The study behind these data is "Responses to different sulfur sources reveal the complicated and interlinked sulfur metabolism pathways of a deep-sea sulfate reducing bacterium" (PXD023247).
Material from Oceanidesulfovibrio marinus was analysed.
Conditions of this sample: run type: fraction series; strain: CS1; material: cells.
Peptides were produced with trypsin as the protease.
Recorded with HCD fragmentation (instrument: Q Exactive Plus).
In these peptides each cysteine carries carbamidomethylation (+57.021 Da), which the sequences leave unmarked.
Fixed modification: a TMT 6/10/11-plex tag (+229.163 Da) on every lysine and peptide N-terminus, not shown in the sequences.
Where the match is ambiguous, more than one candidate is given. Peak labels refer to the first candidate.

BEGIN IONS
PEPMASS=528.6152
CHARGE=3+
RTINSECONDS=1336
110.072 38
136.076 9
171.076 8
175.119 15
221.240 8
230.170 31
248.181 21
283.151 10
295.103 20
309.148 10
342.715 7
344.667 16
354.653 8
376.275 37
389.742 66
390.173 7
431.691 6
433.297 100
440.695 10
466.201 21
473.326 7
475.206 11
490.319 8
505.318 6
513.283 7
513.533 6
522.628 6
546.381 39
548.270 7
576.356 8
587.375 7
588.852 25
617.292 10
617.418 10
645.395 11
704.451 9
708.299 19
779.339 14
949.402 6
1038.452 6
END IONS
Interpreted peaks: y2 (433.297), y3 (546.381), y1 (376.275), tag ion (230.170), b4 (708.299), b5 (779.339), y4 (617.418), y5 (704.451), b3 (548.270), b8 (1038.452), b7-H2O (949.402)
Candidate peptides:
#1 CTGCATSALGK (confident)
Mods: only the fixed ones | Molecular formula: C59[13C]8H116N16[15N]2O21S2 | Monoisotopic mass: 1582.8213 Da | Bonds covered: 8 of 10 | Measured neutral mass: 1582.824 Da | Termini: one end was not made by the enzyme | Order not fixed by the main ion series: C1-G3